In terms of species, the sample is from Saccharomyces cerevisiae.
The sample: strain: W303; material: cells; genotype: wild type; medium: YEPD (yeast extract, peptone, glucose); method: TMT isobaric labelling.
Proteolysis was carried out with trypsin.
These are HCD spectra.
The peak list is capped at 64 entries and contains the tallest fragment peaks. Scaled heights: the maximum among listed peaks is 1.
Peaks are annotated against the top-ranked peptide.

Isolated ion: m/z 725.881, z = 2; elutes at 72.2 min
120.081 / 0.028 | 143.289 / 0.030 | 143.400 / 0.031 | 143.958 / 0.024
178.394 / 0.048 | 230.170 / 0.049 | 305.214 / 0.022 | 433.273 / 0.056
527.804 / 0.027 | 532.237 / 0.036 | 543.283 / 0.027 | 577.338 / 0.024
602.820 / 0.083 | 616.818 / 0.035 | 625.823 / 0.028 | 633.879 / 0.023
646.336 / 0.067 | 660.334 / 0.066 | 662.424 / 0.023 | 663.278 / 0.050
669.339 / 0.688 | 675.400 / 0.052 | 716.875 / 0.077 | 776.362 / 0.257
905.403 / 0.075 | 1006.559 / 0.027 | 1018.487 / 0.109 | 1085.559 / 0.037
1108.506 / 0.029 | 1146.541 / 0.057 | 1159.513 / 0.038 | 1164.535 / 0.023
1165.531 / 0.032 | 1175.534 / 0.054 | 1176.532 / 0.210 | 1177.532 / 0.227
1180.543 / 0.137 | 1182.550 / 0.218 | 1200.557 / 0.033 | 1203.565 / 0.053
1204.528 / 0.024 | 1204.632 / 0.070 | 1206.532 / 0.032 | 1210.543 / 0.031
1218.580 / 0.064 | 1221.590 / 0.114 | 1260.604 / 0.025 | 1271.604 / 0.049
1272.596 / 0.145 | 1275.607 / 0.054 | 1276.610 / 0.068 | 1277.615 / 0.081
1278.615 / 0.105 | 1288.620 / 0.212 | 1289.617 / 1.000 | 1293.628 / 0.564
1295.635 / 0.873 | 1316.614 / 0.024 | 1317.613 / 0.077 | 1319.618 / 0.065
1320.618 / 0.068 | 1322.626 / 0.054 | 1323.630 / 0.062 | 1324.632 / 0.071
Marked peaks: -
Leading candidate: none found